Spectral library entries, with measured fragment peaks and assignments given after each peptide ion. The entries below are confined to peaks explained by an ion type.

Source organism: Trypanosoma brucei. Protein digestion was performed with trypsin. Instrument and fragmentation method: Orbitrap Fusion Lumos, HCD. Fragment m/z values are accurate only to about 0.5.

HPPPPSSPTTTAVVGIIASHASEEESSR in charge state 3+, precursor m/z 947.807
[1473.70, 19] [y14+i]
[1472.73, 41] [y14]
[1303.95, 47] [y26^2]
[1302.70, 41] [y12]
[1270.62, 14] [b13]
[1255.92, 100] [y25^2]
[1207.21, 20] [y24^2]
[1190.61, 29] [y11+i]
[1189.64, 57] [y11]
[1171.55, 15] [b12 or y11-H2O]
[1153.58, 26] [b12-H2O]
[1118.52, 31] [y10]
[1031.46, 32] [y9]
[942.22, 95] [parent-H2O^3]
[902.48, 83] [y27^3]
[894.48, 40] [y8]
[870.04, 67] [y26^3]
[837.62, 63] [y25^3]
[823.38, 16] [y7]
[714.09, 19] [b15^2]
[708.37, 14] [y13^2]
[705.20, 24] [b15-H2O^2]
[676.55, 16] [b14-H2O^2 or y20-H2O^3]
[595.51, 26] [y11^2 or b6-H2O]
[314.21, 32] [b3-H2O]
[235.09, 47] [b2]
[175.06, 18] [y1]
Reliability: confident

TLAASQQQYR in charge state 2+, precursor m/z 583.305
[952.49, 43] [y8+i]
[951.53, 83] [y8]
[934.54, 5] [y8-NH3]
[933.53, 3] [y8-H2O]
[881.55, 19] [y7+i]
[880.53, 37] [y7]
[863.48, 3] [y7-NH3]
[809.48, 39] [y6]
[792.43, 3] [y6-NH3]
[723.41, 4] [y5+i]
[722.46, 11] [y5]
[705.41, 3] [y5-NH3]
[595.34, 4] [y4+i]
[594.34, 14] [y4]
[577.34, 3] [y4-NH3]
[466.32, 7] [y3]
[405.28, 3] [y6^2]
[357.22, 2] [b4]
[338.25, 6] [y2]
[286.25, 19] [b3]
[268.18, 2] [b3-H2O]
[215.15, 42] [b2]
[197.22, 2] [b2-H2O]
[187.21, 100] [a2]
[175.17, 9] [y1]
[157.15, 2] [y1-H2O]
Reliability: confident

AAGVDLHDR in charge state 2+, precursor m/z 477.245
[882.49, 10] [y8]
[812.48, 28] [y7+i]
[811.51, 66] [y7]
[754.45, 14] [y6]
[656.34, 36] [y5+i]
[655.37, 100] [y5]
[638.32, 13] [y5-NH3]
[541.36, 17] [y4+i]
[540.37, 66] [y4]
[428.22, 14] [y3+i]
[427.20, 41] [y3]
[410.26, 14] [y3-NH3]
[406.34, 31] [y7^2]
[377.82, 25] [y6^2]
[328.29, 25] [y5^2]
[299.16, 9] [b4]
[290.13, 19] [y2]
[271.01, 31] [y4^2]
[200.12, 41] [b3]
[175.16, 55] [y1]
[143.12, 40] [b2]
[115.11, 58] [a2]
[110.16, 14] [imm(H)]
Reliability: confident

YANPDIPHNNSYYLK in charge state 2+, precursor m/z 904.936
[1461.84, 12] [y12+i]
[1460.83, 19] [y12]
[1248.68, 8] [y10]
[1135.67, 100] [y9]
[1118.61, 14] [b10-H2O or y9-NH3]
[1117.63, 9] [y9-H2O]
[1039.58, 7] [y8+i]
[1038.61, 16] [y8]
[901.50, 19] [y7]
[787.50, 10] [y6]
[674.35, 9] [b6]
[657.41, 21] [b6-NH3]
[586.33, 7] [y4]
[568.31, 12] [y4-H2O or y9^2]
[423.27, 12] [y3]
[350.10, 7] [b3+i]
[349.17, 36] [b3]
[260.24, 15] [y2]
[235.10, 41] [b2]
[207.19, 25] [a2]
[147.10, 14] [y1]
Reliability: confident

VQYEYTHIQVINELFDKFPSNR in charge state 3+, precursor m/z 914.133
[1707.92, 19] [y14+i]
[1706.95, 19] [y14]
[1578.89, 12] [y13]
[1480.83, 16] [y12+i]
[1479.83, 23] [y12]
[1374.80, 12] [b11]
[1367.68, 25] [y11+i]
[1366.71, 37] [y11]
[1262.72, 18] [b10+i]
[1261.69, 25] [b10]
[1257.51, 100] [y20^2]
[1252.66, 12] [y10]
[1175.98, 32] [y19^2]
[1163.64, 11] [b9+i]
[1162.66, 18] [b9]
[1124.65, 14] [y9+i]
[1123.68, 22] [y9]
[1111.40, 29] [y18^2]
[1035.59, 16] [b8+i]
[1034.56, 26] [b8]
[1029.84, 32] [y17^2]
[1011.60, 28] [y8+i]
[1010.60, 55] [y8]
[979.30, 38] [y16^2]
[910.54, 12] [y15^2]
[881.51, 18] [y21^3]
[864.54, 20] [y7+i]
[863.53, 41] [y7]
[854.31, 23] [y14^2]
[838.83, 39] [y20^3]
[809.71, 14] [b13^2]
[749.44, 21] [y6+i]
[748.49, 52] [y6]
[740.73, 11] [y12^2]
[631.50, 13] [b10^2]
[621.39, 22] [y5+i]
[620.42, 57] [y5]
[581.94, 18] [b9^2]
[562.57, 14] [y9^2]
[505.88, 16] [y8^2]
[474.31, 18] [y4+i]
[473.32, 92] [y4]
[456.22, 13] [y4-NH3 or y11^3]
[391.23, 20] [b3]
[374.78, 15] [y6^2]
[228.16, 92] [b2]
[211.18, 29] [b2-NH3]
Reliability: confident

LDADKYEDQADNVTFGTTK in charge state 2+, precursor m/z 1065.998
[1589.79, 48] [y14+i]
[1588.77, 89] [y14]
[1477.73, 14] [b13]
[1426.76, 39] [y13+i]
[1425.74, 77] [y13]
[1407.73, 14] [y13-H2O]
[1297.70, 30] [y12+i]
[1296.69, 55] [y12]
[1264.62, 18] [b11]
[1182.62, 20] [y11+i]
[1181.65, 47] [y11]
[1164.64, 23] [y11-NH3]
[1078.59, 14] [b9]
[1057.23, 51] [parent-H2O^2]
[1054.60, 19] [y10+i]
[1053.62, 46] [y10]
[1009.70, 16] [y18^2]
[982.63, 47] [y9]
[950.52, 41] [b8]
[916.66, 19] [y16^2]
[868.52, 16] [y8+i]
[867.57, 42] [y8]
[859.16, 40] [y15^2]
[850.54, 18] [y8-NH3]
[835.51, 28] [b7]
[753.52, 19] [y7]
[707.49, 15] [b6+i]
[706.42, 59] [b6]
[689.54, 15] [b6-H2O+i]
[688.37, 30] [b6-H2O]
[654.49, 100] [y6]
[636.47, 14] [y6-H2O]
[554.36, 15] [y5+i]
[553.35, 65] [y5]
[543.30, 27] [b5]
[536.29, 14] [y5-NH3]
[415.26, 46] [b4]
[406.29, 67] [y4]
[388.26, 17] [y4-H2O]
[349.30, 20] [y3]
[300.23, 18] [b3]
[248.19, 33] [y2]
[229.15, 43] [b2]
Reliability: confident